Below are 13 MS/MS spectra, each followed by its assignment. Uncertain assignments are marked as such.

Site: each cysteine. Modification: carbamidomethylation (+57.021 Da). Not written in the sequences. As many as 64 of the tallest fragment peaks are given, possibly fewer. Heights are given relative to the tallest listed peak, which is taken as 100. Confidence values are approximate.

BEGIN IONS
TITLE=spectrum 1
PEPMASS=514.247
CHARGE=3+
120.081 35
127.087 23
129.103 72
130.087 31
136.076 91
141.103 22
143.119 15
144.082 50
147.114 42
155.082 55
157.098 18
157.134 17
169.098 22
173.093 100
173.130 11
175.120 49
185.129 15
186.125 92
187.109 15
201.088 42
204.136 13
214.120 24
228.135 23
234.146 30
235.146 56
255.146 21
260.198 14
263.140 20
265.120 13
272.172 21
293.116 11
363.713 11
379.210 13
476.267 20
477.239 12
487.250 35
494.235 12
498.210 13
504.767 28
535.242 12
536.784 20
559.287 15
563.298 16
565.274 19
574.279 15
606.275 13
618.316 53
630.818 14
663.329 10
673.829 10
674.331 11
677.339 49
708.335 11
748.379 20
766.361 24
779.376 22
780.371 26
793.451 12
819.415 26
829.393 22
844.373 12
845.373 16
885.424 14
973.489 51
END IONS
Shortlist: unassigned

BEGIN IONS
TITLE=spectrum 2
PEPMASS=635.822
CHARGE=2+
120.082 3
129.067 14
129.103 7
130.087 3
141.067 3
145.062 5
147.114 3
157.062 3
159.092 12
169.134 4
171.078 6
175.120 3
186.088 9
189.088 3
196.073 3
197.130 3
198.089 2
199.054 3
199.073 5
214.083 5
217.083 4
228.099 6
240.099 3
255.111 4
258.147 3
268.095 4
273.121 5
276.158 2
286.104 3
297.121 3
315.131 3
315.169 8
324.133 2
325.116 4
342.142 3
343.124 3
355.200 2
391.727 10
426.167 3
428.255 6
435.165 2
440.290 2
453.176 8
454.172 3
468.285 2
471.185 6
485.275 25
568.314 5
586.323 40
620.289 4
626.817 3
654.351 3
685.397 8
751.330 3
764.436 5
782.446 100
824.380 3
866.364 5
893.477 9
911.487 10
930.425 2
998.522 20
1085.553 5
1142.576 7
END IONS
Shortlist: {"QGQRGYRDYK": "35%"}
Matched peaks: 147.114 (y(1)); 1085.553 (y(8)); 1142.576 (y(9)); 186.088 (b(2)); 129.103 (y(1)-H2O); 130.087 (y(1)-NH3); 297.121 (b(3)-NH3); 626.817 (p-H2O++)

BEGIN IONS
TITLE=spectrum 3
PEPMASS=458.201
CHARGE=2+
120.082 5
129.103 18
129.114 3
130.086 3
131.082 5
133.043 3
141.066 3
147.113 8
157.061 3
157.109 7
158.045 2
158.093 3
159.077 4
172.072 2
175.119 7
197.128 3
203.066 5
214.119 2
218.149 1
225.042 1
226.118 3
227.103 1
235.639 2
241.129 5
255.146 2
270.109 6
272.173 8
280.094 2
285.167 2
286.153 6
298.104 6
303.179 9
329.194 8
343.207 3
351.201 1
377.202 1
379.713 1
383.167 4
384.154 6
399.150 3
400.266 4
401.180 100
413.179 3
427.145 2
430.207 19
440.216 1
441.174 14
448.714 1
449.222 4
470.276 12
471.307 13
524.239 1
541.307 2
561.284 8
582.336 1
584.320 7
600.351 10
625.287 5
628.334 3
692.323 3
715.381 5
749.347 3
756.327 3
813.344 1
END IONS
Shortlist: {"TGMTM(+15.99)TEK as its M+1 isotope": "85%"}
Backbone bonds with an ion: 6 of 7
Matched peaks: 147.113 (y(1)); 377.202 (y(3)); 524.239 (y(4)); 625.287 (y(5)); 756.327 (y(6)); 813.344 (y(7)); 159.077 (b(2)); 129.103 (y(1)-H2O); 130.086 (y(1)-NH3); 749.347 (y(7)-CH4SO); 141.066 (b(2)-H2O); 131.082 (a(2))

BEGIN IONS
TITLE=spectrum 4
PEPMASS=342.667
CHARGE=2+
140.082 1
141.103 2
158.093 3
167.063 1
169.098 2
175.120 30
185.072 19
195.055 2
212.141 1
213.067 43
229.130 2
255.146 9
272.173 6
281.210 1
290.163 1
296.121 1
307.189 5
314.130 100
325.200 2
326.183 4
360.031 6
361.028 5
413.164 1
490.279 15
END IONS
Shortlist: unassigned

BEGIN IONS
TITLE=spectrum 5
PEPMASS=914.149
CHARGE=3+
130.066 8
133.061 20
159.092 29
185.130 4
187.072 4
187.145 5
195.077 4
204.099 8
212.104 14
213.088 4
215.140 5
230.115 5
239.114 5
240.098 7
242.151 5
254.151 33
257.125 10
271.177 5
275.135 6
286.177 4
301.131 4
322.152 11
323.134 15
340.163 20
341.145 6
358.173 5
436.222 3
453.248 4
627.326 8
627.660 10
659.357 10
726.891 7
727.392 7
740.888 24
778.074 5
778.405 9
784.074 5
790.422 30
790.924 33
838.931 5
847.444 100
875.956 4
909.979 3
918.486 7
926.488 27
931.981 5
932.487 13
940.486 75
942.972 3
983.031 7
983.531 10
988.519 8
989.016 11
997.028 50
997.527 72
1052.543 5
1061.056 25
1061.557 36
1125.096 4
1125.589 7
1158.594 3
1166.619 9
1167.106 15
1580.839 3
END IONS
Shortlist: no confident match

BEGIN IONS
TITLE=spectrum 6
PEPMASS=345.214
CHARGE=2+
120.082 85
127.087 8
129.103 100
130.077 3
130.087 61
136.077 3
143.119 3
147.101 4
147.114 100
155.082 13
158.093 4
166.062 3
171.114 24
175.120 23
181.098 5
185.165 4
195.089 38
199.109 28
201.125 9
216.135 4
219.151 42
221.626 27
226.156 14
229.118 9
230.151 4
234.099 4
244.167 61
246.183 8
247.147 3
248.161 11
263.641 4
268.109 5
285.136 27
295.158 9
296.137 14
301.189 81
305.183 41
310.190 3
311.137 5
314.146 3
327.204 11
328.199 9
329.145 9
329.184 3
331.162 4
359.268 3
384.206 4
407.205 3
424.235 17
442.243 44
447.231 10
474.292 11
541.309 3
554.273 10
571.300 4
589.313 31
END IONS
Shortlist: not identified

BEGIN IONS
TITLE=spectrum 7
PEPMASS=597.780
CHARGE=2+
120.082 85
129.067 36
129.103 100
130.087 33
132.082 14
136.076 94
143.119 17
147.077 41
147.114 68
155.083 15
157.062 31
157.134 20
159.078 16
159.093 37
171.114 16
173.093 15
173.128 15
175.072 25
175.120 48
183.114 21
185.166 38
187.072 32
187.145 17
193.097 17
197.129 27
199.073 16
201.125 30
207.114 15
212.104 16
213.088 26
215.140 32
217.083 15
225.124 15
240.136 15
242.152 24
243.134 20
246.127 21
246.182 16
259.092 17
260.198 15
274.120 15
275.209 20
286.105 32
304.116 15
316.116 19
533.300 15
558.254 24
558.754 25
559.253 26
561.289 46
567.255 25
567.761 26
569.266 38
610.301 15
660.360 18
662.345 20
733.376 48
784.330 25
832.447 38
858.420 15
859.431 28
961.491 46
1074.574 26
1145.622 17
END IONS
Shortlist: unassigned

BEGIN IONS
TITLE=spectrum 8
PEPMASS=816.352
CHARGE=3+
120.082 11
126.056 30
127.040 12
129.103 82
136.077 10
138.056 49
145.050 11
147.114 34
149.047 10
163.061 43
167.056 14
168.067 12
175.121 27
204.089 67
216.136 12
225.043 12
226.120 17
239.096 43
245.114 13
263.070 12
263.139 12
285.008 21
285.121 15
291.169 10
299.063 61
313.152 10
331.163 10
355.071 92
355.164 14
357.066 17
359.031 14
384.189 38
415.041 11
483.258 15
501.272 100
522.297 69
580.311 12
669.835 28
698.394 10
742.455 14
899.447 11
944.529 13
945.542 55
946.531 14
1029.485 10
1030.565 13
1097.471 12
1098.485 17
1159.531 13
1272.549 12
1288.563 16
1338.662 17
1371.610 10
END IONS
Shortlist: no reliable match

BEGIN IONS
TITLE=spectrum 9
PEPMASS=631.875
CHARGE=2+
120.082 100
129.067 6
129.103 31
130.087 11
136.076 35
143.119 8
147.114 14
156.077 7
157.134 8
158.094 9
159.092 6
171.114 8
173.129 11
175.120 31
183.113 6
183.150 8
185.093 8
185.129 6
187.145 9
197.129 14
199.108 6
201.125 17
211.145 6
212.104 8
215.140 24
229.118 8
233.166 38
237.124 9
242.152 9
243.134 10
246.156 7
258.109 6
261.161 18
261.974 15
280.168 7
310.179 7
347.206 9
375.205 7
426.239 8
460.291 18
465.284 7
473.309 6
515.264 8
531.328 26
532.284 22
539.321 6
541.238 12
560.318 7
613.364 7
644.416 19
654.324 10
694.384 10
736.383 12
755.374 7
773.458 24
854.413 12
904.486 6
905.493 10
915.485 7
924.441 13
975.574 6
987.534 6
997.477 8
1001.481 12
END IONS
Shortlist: {"SSLEVLFNILK": "30%"}
Matched peaks: 147.114 (y(1)); 975.574 (y(8)); 129.103 (y(1)-H2O); 130.087 (y(1)-NH3); 120.082 (imm(F))

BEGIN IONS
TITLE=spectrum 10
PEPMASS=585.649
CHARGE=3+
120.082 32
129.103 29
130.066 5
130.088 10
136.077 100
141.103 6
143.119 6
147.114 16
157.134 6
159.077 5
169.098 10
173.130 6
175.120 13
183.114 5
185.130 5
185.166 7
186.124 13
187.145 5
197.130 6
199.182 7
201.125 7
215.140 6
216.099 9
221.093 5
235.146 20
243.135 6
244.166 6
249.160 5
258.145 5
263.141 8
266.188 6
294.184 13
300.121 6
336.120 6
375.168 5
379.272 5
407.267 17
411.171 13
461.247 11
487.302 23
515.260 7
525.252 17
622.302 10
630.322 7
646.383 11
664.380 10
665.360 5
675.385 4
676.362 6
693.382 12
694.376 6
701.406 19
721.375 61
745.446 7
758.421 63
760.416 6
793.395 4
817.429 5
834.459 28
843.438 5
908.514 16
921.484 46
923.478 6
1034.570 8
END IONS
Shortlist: {"QSQIYTISTKLETDK": "45%", "SLVVCNLHGVTEWIK": "5%"}
The fragments do not clearly separate these candidates.
Matched peaks, taking the likeliest candidate: 147.114 (y(1)); 834.459 (y(7)); 461.247 (y(8)++); 1034.570 (y(9)); 216.099 (b(2)); 921.484 (b(8)); 129.103 (y(1)-H2O); 130.088 (y(1)-NH3); 817.429 (y(7)-NH3); 136.077 (imm(Y))

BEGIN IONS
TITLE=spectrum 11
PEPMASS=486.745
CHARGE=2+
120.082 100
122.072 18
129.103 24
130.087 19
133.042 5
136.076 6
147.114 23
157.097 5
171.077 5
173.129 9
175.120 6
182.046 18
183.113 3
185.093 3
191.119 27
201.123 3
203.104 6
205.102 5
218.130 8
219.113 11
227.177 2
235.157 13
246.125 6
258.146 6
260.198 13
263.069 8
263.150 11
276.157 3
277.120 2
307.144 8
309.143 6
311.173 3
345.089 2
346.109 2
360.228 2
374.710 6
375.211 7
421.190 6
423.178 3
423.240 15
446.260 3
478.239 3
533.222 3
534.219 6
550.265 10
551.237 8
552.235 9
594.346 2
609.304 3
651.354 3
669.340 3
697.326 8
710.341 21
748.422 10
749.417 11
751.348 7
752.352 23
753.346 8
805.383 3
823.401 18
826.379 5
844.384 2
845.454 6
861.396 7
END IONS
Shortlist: no peptide assigned

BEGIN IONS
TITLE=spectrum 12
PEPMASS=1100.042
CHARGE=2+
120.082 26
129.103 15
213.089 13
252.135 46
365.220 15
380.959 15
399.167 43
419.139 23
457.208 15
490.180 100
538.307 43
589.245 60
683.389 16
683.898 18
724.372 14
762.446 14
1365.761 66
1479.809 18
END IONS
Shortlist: unassigned

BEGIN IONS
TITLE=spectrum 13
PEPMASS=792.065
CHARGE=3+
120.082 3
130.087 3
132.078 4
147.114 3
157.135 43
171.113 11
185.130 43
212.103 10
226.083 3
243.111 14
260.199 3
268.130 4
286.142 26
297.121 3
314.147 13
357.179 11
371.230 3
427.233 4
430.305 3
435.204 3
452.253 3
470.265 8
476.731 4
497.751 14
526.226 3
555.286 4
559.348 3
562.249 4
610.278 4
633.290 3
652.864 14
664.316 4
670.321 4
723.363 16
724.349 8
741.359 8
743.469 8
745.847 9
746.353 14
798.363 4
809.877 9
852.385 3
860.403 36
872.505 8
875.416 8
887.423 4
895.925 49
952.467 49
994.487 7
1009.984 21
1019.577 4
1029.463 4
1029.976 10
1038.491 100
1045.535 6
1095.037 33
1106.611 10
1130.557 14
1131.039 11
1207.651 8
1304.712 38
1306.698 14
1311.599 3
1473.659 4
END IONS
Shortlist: {"LAIGDLATQYFADRDIFCAGR as its M+1 isotope": "90%"}
Backbone bonds with an ion: 13 of 20
Matched peaks: 610.278 (y(5)); 723.363 (y(6)); 994.487 (y(8)); 497.751 (y(8)++); 664.316 (y(11)++); 745.847 (y(12)++); 809.877 (y(13)++); 860.403 (y(14)++); 895.925 (y(15)++); 952.467 (y(16)++); 1009.984 (y(17)++); 1038.491 (y(18)++); 1095.037 (y(19)++); 1130.557 (y(20)++); 185.130 (b(2)); 470.265 (b(5)); 1473.659 (y(12)-NH3); 887.423 (y(15)-NH3++); 1029.463 (y(18)-H2O++); 1029.976 (y(18)-NH3++); 452.253 (b(5)-H2O); 157.135 (a(2)); 171.113 (internal IG); 286.142 (internal IGD); 357.179 (internal AIGD); 120.082 (imm(F)); 746.353 (y(12)++ 13C)

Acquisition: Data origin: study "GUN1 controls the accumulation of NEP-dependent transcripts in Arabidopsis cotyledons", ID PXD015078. The sample comes from Arabidopsis thaliana. The protease here was trypsin. Mass spectrometer used: Q Exactive.